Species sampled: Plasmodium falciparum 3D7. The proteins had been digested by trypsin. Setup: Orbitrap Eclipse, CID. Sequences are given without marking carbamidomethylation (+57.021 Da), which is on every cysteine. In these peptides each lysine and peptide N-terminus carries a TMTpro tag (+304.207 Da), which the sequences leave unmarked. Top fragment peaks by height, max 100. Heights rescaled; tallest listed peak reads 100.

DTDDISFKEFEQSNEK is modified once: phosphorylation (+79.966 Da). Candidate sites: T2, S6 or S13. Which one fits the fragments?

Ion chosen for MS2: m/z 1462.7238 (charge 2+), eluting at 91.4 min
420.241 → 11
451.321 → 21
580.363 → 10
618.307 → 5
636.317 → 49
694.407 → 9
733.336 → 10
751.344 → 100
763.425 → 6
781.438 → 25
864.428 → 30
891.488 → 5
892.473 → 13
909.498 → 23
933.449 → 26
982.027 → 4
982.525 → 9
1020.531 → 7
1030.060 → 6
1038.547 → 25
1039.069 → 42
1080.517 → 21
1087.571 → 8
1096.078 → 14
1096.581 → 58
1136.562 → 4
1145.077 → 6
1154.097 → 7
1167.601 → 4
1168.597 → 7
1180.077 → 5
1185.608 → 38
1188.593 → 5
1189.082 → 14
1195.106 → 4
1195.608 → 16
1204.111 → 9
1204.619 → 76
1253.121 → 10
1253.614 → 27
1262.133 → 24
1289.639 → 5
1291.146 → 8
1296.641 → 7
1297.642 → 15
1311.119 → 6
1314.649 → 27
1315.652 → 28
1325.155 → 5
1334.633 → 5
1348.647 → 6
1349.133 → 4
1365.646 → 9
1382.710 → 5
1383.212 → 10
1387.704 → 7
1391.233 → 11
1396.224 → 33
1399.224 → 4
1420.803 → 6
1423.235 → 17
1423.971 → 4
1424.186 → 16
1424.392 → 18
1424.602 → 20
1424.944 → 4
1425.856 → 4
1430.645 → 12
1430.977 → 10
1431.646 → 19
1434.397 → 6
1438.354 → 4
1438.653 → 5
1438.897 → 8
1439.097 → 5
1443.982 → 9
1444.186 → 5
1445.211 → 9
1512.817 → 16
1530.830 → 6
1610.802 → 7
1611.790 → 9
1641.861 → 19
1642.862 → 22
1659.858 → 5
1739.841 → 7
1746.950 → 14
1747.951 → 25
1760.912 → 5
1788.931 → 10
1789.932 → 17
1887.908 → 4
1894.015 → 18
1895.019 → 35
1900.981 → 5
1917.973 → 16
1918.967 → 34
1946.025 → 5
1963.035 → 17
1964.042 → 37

Modification site S6, peptide DTDDIS[Phospho]FKEFEQSNEK. Modification at S6 explains b3+ at 636.317, b4+ at 751.344 and b5+ at 864.428; modification at T2 does not. On the basis of y4+ at 781.438, y7+ at 1185.608 and y8+ at 1314.649, the site that fits is S6, not S13.

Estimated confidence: secure
Fragment assignments:
  420.24 b1+
  451.32 y1+
  580.36 y2+
  618.31 b3-H2O+
  636.32 b3+
  694.41 y3+
  733.34 b4-H2O+
  751.34 b4+
  763.43 y4-H2O+
  781.44 y4+
  864.43 b5+
  891.49 y5-H2O+
  892.47 y5-NH3+
  909.50 y5+
  933.45 b6-H3PO4+
  982.03 y11-H3PO4++
  1020.53 y6-H2O+
  1038.55 y6+
  1080.52 b7-H3PO4+
  1096.08 y13-H3PO4++
  1136.56 y13-NH3++
  1145.08 y13++
  1167.60 y7-H2O+
  1185.61 y7+
  1204.11 y15-H3PO4++
  1296.64 y8-H2O+
  1314.65 y8+
  1315.65 y8+ iso1
  1512.82 b8-H3PO4+
  1610.80 b8+
  1641.86 b9-H3PO4+
  1642.86 b9-H3PO4+ iso1
  1739.84 b9+
  1746.95 y9+
  1747.95 y9+ iso1
  1788.93 b10-H3PO4+
  1789.93 b10-H3PO4+ iso1
  1894.02 y10+
  1895.02 y10+ iso1
  1917.97 b11-H3PO4+
  1918.97 b11-H3PO4+ iso1
  1963.04 y11-H3PO4+
  1964.04 y11-H3PO4+ iso1